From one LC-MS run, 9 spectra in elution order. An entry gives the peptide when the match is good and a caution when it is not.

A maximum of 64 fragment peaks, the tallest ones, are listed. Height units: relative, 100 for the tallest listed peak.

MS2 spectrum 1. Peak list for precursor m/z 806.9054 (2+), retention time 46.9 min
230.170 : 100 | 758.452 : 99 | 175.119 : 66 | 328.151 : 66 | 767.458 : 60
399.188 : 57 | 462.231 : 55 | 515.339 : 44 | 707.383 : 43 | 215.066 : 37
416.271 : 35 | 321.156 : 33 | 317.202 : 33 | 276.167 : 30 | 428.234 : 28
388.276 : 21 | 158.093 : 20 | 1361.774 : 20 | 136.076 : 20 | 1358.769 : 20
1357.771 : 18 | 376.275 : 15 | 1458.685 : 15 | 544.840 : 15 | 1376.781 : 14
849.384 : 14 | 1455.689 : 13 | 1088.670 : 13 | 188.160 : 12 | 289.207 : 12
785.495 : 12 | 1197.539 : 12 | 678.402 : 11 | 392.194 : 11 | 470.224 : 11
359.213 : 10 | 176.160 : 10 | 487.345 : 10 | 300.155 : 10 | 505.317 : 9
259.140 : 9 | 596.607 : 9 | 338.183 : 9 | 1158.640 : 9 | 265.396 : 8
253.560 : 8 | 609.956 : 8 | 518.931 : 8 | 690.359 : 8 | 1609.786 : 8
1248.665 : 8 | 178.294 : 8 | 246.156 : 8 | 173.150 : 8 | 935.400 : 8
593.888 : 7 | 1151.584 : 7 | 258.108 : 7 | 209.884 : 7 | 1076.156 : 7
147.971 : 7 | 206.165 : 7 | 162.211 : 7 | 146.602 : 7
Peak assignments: 136.08 [immonium Y] | 158.09 [y1-NH3] | 175.12 [y1] | 230.17 [tag ion] | 259.14 [y2-NH3] | 276.17 [y2] | 289.21 [a1] | 317.20 [b1] | 388.28 [a2] | 416.27 [b2] | 462.23 [y4] | 487.35 [a3] | 515.34 [b3] | 678.40 [b4] | 935.40 [y8] | 1151.58 [b8] | 1197.54 [y10]
Putative peptide: (tmt)-SVVYQETN(deam)GETR - near certain
Calculated mass: 1611.7943 Da

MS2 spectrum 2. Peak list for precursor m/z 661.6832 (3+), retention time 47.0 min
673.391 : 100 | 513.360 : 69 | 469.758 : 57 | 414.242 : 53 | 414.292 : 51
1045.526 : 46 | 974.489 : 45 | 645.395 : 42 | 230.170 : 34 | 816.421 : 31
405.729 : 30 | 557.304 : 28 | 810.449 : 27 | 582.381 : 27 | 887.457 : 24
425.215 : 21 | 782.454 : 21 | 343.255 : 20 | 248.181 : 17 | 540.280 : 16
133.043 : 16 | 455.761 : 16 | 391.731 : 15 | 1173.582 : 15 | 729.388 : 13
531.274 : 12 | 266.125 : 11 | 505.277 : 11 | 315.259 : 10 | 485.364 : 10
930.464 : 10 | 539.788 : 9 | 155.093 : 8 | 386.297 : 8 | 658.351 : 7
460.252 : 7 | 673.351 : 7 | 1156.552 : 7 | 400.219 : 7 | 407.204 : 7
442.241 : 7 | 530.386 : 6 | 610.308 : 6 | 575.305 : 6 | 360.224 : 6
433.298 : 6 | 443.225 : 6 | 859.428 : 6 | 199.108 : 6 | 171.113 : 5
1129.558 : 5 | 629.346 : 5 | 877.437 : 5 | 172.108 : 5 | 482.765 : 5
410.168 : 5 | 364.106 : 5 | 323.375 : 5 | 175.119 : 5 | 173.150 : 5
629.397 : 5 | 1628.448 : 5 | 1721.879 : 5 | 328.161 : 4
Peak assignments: 133.04 [immonium C(cam)] | 171.11 [int AV] | 199.11 [int TP] | 230.17 [tag ion] | 266.13 [int HQ] | 315.26 [a1] | 343.26 [b1] | 386.30 [a2] | 405.73 [b5++] | 414.29 [b2] | 442.24 [y4-H2O] | 443.23 [y4-NH3] | 460.25 [y4] | 469.76 [b6++] | 485.36 [a3] | 505.28 [b7++] | 513.36 [b3] | 539.79 [b8-H2O++] | 540.28 [y5-NH3] | 557.30 [y5] | 575.31 [b9-H2O++] | 645.40 [a4] | 658.35 [y6] | 673.39 [b4] | 729.39 [y7] | 782.45 [a5] | 810.45 [b5] | 816.42 [y8] | 887.46 [y9] | 974.49 [y10] | 1045.53 [y11] | 1156.55 [y12-NH3] | 1173.58 [y12]
Putative peptide: (tmt)-LAVC(cam)HQASASATPTSRP - near certain
Calculated mass: 1982.0206 Da

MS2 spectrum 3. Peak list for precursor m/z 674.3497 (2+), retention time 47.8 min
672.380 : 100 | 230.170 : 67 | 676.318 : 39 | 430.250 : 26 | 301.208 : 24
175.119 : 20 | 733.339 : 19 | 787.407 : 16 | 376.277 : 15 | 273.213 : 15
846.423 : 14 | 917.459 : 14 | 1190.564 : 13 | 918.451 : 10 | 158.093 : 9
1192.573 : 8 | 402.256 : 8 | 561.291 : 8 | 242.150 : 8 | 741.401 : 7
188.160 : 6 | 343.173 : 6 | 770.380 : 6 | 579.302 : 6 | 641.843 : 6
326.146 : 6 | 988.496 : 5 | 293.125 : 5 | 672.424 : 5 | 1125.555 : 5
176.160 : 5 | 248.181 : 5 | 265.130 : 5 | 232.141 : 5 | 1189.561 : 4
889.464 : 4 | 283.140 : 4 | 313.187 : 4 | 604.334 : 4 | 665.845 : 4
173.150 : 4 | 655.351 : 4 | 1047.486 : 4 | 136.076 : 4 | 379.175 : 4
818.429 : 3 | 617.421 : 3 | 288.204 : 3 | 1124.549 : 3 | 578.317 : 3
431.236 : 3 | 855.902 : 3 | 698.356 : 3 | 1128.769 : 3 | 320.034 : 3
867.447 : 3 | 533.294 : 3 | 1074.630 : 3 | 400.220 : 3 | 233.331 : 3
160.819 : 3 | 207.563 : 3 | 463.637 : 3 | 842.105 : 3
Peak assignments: 158.09 [y1-NH3] | 175.12 [y1] | 230.17 [tag ion] | 232.14 [y2] | 242.15 [int GLA] | 273.21 [a1] | 301.21 [b1] | 313.19 [int GLAA] | 343.17 [y3-NH3] | 402.26 [a2] | 430.25 [b2] | 431.24 [y4] | 533.29 [a3] | 561.29 [b3] | 655.35 [y7-NH3] | 672.38 [y7] | 676.32 [b4] | 733.34 [b5] | 770.38 [y8-NH3] | 787.41 [y8] | 818.43 [a6] | 846.42 [b6] | 889.46 [a7] | 917.46 [b7] | 918.45 [y9] | 988.50 [b8] | 1047.49 [y10]
Putative peptide: (tmt)-AEMN(deam)GLAAQGR - near certain
Calculated mass: 1346.6815 Da

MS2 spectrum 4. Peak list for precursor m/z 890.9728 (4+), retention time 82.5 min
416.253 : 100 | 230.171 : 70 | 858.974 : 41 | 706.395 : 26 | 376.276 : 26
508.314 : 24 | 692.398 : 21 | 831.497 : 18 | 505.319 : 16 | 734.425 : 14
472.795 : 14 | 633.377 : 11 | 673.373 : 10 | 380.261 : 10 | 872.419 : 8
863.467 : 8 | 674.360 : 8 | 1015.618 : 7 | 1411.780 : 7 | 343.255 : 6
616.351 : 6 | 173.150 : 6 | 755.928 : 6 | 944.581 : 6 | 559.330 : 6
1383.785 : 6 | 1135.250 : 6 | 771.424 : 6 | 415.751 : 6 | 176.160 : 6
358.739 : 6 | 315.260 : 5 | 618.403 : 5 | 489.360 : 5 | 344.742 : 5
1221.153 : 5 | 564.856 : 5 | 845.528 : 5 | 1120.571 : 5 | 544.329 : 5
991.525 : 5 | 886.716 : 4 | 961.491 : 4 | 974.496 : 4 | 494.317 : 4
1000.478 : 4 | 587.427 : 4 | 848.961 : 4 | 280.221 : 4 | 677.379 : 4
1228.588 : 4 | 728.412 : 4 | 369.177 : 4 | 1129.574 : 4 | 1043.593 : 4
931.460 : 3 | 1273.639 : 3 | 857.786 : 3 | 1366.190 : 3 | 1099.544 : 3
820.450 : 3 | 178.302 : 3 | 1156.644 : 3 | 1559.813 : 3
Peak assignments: 230.17 [tag ion] | 358.74 [b2++] | 376.28 [y1] | 416.25 [b3++] | 472.80 [b4++] | 505.32 [y2] | 508.31 [b5++] | 544.33 [int EGK(tmt)] | 564.86 [b6++] | 587.43 [b1] | 616.35 [y3-NH3] | 633.38 [y3] | 673.37 [int EGK(tmt)E] | 706.40 [b9++] | 728.41 [b14+++] | 734.43 [y4] | 755.93 [b10++] | 771.42 [b15+++] | 820.45 [b11++] | 831.50 [b3] | 848.96 [b12++] | 863.47 [y5] | 886.72 [precursor-NH3++++] | 944.58 [b4] | 961.49 [y12++] | 974.50 [y6-NH3] | 991.53 [y6] | 1015.62 [b5] | 1120.57 [y7] | 1156.64 [b15++] | 1221.15 [b16++] | 1273.64 [y18++] | 1383.79 [a9] | 1411.78 [b9]
Putative peptide: (tmt)-K(tmt)EDIAIN(-nh3)GEVEGK(tmt)EEEEQETQEK(tmt) - likely

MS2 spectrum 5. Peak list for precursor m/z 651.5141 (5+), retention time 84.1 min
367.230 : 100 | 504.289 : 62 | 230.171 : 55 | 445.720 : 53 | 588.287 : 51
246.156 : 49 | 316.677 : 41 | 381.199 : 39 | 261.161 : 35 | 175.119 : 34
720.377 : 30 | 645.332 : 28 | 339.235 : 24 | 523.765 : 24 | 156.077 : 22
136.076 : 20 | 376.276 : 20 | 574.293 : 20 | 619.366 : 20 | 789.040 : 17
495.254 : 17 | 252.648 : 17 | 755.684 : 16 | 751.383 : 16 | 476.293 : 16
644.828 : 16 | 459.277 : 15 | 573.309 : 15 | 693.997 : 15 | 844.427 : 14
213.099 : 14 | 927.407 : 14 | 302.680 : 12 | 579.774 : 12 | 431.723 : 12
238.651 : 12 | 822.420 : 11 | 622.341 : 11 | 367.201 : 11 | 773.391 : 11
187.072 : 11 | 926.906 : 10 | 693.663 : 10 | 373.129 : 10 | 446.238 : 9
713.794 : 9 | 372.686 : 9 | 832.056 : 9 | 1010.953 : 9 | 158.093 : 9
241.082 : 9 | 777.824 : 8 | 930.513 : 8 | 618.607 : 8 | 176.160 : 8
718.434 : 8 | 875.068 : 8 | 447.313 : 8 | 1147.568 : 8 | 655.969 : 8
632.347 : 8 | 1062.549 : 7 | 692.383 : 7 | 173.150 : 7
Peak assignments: -
Putative peptide: unidentified

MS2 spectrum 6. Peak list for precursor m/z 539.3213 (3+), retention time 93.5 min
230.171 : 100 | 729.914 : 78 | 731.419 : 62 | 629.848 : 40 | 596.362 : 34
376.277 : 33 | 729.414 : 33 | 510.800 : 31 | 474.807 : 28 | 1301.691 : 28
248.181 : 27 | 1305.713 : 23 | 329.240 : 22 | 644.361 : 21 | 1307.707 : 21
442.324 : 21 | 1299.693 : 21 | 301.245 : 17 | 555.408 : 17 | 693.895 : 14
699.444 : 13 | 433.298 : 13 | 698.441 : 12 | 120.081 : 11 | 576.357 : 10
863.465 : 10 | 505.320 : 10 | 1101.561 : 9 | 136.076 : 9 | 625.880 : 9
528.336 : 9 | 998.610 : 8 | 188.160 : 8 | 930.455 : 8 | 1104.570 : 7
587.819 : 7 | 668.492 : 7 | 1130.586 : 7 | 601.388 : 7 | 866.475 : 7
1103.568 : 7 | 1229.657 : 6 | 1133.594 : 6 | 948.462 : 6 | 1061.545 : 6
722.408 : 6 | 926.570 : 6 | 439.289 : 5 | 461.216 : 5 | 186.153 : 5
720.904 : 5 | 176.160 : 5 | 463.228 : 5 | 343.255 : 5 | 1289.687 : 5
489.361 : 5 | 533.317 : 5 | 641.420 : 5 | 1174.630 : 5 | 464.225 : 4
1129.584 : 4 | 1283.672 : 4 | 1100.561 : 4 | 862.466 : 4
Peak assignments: 136.08 [immonium Y] | 230.17 [tag ion] | 301.25 [a1] | 329.24 [b1] | 376.28 [y1] | 433.30 [y2] | 442.32 [b2] | 533.32 [precursor-H2O+++] | 555.41 [b3] | 587.82 [y8++] | 596.36 [y3] | 644.36 [y9++] | 668.49 [b4] | 930.46 [y6-H2O] | 948.46 [y6] | 1061.55 [y7] | 1174.63 [y8]
Putative peptide: (tmt)-VLLLSQDYGK(tmt) plus a sodium ion in place of a proton (+21.982 Da), site not determined - very likely

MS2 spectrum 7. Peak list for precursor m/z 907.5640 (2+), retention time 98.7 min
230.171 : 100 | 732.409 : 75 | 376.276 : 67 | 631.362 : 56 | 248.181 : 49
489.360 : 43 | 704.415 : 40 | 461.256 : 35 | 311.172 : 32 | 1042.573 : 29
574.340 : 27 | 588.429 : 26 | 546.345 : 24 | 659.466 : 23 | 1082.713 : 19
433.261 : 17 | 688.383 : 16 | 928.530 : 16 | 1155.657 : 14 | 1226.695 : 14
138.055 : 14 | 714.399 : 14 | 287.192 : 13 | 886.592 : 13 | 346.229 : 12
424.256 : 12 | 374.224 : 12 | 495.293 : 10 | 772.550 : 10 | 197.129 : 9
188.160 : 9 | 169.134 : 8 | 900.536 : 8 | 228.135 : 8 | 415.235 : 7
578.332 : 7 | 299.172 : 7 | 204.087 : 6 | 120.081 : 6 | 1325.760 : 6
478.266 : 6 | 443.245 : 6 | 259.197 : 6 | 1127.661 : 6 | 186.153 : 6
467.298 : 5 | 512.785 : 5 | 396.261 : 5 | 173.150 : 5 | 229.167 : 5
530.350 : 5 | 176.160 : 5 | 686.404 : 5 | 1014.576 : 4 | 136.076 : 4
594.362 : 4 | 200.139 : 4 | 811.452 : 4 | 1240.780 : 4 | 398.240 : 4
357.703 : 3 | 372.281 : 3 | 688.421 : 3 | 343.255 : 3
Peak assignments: -
Putative peptide: no confident match

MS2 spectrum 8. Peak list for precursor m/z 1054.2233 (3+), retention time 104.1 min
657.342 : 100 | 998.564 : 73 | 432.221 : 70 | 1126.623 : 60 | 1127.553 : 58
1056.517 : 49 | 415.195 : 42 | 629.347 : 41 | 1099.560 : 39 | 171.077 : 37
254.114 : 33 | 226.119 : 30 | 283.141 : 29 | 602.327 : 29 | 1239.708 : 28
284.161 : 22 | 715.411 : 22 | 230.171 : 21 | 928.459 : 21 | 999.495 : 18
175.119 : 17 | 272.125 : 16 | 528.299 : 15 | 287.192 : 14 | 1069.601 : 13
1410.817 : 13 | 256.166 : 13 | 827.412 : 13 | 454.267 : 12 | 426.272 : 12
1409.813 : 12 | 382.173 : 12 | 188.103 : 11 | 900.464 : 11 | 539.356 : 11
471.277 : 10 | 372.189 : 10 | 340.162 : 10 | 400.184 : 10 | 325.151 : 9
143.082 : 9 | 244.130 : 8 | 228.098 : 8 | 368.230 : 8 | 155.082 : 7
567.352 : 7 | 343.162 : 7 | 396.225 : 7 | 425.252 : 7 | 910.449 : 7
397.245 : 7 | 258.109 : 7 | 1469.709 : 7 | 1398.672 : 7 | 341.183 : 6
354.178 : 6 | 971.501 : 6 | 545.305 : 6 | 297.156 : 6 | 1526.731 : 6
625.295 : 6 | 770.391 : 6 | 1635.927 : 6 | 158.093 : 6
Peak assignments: 143.08 [int P(ox)G-CO] | 155.08 [int GP] | 158.09 [y1-NH3] | 171.08 [int P(ox)G] | 175.12 [y1] | 226.12 [int PQ] | 230.17 [tag ion] | 254.11 [int P(ox)GT-H2O] | 258.11 [int P(ox)GS] | 272.13 [int P(ox)GT] | 283.14 [int GPQ] | 284.16 [int P(ox)GI] | 287.19 [b1] | 340.16 [int GPQG] | 341.18 [int GLP(ox)G] | 343.16 [int P(ox)GTA] | 354.18 [int AGPQ] | 396.23 [int PQGL] | 397.25 [int P(ox)GIL] | 400.18 [int P(ox)GTAG] | 415.20 [y4-NH3] | 432.22 [y4] | 454.27 [int P(ox)GILG] | 471.28 [b3] | 528.30 [b4] | 545.31 [y5] | 567.35 [int P(ox)GILGL] | 602.33 [y6] | 629.35 [a5] | 657.34 [b5] | 715.41 [y7] | 770.39 [b6] | 827.41 [b7] | 900.46 [a8] | 910.45 [b8-H2O] | 928.46 [b8] | 971.50 [a9] | 998.56 [y10] | 999.50 [b9] | 1056.52 [b10] | 1069.60 [y11] | 1099.56 [a11] | 1126.62 [y12] | 1127.55 [b11] | 1239.71 [y13] | 1398.67 [b14] | 1409.81 [y15] | 1410.82 [y15 isotope] | 1469.71 [b15] | 1526.73 [b16]
Putative peptide: (tmt)-GPSGEP(ox)GTAGAP(ox)GTAGPQGLLGAP(ox)GILGLP(ox)GSR - likely

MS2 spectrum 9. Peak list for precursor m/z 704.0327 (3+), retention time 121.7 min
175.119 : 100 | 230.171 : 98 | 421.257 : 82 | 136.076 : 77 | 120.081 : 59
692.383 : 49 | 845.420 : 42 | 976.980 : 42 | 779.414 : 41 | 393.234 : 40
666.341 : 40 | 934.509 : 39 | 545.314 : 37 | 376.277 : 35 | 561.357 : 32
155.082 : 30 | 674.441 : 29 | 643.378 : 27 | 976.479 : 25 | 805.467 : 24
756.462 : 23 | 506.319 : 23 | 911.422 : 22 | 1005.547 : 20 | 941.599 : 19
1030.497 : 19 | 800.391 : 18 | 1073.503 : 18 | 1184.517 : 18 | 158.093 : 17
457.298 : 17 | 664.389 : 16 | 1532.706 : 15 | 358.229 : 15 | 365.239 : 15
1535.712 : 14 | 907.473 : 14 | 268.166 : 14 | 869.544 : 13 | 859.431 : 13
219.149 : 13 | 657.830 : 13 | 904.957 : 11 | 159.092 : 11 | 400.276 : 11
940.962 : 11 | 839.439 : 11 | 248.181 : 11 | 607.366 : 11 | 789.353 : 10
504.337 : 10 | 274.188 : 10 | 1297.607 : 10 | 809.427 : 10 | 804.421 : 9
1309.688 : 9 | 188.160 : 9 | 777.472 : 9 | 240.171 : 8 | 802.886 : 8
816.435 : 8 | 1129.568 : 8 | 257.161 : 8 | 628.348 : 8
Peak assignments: -
Putative peptide: no confident match

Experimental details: Sampled organism(s): Mus musculus. Sample details: material: spinal cord, Triton X-100 insoluble fraction; extract: 0.5% Triton X-100 insoluble fraction. The enzyme used for digestion was trypsin. Spectra were acquired on Orbitrap Fusion Lumos.